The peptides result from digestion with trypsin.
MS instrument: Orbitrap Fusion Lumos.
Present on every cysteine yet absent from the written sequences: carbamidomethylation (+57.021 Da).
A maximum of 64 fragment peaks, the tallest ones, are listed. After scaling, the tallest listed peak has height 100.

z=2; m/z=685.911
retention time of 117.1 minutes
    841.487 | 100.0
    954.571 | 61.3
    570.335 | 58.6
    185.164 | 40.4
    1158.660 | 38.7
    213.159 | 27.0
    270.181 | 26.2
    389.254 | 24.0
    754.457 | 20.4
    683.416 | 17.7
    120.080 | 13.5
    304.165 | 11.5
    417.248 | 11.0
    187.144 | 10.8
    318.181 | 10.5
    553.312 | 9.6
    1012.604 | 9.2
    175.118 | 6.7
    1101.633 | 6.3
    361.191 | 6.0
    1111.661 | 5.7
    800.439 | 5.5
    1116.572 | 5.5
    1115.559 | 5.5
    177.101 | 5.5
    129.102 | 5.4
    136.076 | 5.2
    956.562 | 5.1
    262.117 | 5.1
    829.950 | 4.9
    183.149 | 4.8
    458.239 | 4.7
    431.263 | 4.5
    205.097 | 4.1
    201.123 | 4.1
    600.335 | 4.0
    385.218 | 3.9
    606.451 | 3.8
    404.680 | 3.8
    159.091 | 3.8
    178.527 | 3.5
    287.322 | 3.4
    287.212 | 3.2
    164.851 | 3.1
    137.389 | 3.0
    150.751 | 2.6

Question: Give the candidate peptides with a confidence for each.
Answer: LVGFISAIPANIR [high]

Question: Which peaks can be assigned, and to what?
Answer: [(120.08, "imm F"), (175.12, "y1"), (177.10, "internal-GF-28"), (185.16, "a2"), (201.12, "internal-IS"), (205.10, "internal-GF"), (213.16, "b2"), (270.18, "b3"), (304.17, "internal-VGF"), (318.18, "internal-GFI"), (385.22, "y3-17"), (389.25, "a4"), (417.25, "b4"), (553.31, "y5-17"), (570.34, "y5"), (683.42, "y6"), (754.46, "y7"), (841.49, "y8"), (954.57, "y9"), (1101.63, "y10"), (1158.66, "y11")]

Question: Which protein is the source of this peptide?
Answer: Glycylpeptide N-tetradecanoyltransferase 2 (NMT2, O60551), residues 224 to 236.

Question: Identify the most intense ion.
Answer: The annotation at m/z 841.487 is y8, which stands for the last 8 residues (SAIPANIR), charge 1+.